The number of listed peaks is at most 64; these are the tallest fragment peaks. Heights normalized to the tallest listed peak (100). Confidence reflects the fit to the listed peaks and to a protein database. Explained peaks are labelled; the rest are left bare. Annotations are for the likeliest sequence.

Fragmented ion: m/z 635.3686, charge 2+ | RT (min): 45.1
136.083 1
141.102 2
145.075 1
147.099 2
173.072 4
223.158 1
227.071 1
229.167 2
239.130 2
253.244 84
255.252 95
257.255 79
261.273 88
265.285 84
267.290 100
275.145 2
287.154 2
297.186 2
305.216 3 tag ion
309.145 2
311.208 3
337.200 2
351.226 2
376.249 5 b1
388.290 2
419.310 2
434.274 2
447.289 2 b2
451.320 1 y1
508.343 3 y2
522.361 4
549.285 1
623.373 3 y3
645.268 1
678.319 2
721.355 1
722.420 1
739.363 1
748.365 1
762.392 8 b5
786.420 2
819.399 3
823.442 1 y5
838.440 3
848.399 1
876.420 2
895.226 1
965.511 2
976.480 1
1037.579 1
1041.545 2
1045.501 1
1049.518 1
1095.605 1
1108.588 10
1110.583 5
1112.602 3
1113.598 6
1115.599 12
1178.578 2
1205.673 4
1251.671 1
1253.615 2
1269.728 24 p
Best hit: [+304.2071]-AAAEDGK[+304.2071]
P(correct): 90%
PTMs: a TMTpro tag on the N-terminus and a TMTpro tag on K7 | Formula: C42[13C]14H94N10[15N]4O18 | Calculated mass: 1268.7222 Da | Precursor error: +0.4 ppm | Backbone bonds with an ion: 5 of 6 | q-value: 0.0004 | Source protein: DNA repair nuclease/redox regulator APEX1 (APE, Q9Z2J2) | Protein positions: 8-14 | Protein's organism: Cricetulus griseus | Order not fixed by the main ion series: A3-E4

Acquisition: The analysed material came from Cricetulus griseus. Conditions of this sample: run type: fraction series; strain: CHO-K1 GS; material: cells; extract: tryptic peptides, high pH reversed-phase fraction; fraction: fraction 1. Proteolysis was carried out with trypsin. Spectra from timsTOF Pro.